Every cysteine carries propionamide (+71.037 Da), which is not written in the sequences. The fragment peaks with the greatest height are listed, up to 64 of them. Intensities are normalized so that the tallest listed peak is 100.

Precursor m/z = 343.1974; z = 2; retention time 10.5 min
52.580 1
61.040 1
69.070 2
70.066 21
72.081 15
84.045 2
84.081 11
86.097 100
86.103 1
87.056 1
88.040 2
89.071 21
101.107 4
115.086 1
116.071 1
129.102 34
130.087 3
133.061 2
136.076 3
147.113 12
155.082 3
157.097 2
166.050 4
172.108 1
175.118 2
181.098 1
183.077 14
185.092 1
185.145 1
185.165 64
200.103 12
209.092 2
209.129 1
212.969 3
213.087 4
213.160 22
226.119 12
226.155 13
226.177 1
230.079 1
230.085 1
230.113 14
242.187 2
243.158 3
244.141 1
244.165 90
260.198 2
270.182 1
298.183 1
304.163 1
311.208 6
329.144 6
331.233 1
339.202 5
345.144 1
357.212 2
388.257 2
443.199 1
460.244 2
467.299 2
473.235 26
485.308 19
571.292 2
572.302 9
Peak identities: 70.066: imm(P), 72.081: imm(V), 84.081: imm(K-NH3), 86.097: imm(L/I), 88.040: imm(D), 101.107: imm(K), 129.102: y1-H2O+, 130.087: y1-NH3+, 147.113: y1+, 157.097: int. VG, 185.092: int. DP-CO, 185.165: a2+, 213.087: int. DP, 213.160: b2+, 226.155: y2-H2O+, 230.079: int. GGD, 242.187: a3+, 244.165: y2+, 270.182: b3+, 329.144: int. VGGD, 473.235: y5+, 572.302: y6+
Proposed sequence: IVGGDPK
Posterior probability: 98%
Mods: none | Theoretical neutral mass: 684.3806 Da | Explained intensity: 73% | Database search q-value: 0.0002 | Protein match: WD repeat-containing protein 1 (WDR1, Q2KJH4) | Observed mass: 684.380 Da

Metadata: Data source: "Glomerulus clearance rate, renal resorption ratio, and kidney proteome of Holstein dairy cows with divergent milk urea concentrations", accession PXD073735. The analysed material came from Bos taurus. Protein cleavage by trypsin. The spectra were recorded on Q Exactive HF.